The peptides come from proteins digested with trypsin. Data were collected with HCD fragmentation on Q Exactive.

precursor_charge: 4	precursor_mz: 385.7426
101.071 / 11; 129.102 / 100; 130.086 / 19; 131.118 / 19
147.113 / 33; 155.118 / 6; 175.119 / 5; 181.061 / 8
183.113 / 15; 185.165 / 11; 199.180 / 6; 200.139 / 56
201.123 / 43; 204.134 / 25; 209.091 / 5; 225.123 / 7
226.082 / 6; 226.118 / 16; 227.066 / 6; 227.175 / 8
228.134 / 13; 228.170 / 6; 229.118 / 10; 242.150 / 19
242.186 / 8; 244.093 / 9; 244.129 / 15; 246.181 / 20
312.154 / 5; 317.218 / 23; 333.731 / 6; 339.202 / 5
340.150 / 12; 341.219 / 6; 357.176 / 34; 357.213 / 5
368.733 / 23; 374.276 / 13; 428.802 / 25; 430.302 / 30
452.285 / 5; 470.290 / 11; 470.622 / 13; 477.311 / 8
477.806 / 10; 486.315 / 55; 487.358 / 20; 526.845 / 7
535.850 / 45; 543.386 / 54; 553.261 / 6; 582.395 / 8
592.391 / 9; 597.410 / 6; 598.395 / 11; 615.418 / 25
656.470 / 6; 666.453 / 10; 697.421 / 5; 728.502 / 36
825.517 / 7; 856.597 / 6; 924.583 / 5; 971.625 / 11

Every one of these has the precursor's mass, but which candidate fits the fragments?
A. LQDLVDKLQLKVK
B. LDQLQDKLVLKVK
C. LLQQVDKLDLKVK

Select A (LQDLVDKLQLKVK).

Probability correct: 99%
Fragment ions: 147.113: y(1); 246.181: y(2); 374.276: y(3); 487.358: y(4); 615.418: y(5); 728.502: y(6); 856.597: y(7); 428.802: y(7)++; 971.625: y(8); 486.315: y(8)++; 535.850: y(9)++; 592.391: y(10)++; 242.150: b(2); 357.176: b(3); 697.421: b(12)++; 129.102: y(1)-H2O; 130.086: y(1)-NH3; 228.170: y(2)-H2O; 598.395: y(5)-NH3; 477.311: y(8)-H2O++; 477.806: y(8)-NH3++; 526.845: y(9)-H2O++; 225.123: b(2)-NH3; 340.150: b(3)-NH3; 201.123: int. DL-CO; 229.118: int. DL; 242.186: int. KL; 244.093: int. QD; 244.129: int. DK; 357.213: int. DKL; 101.071: Imm-Q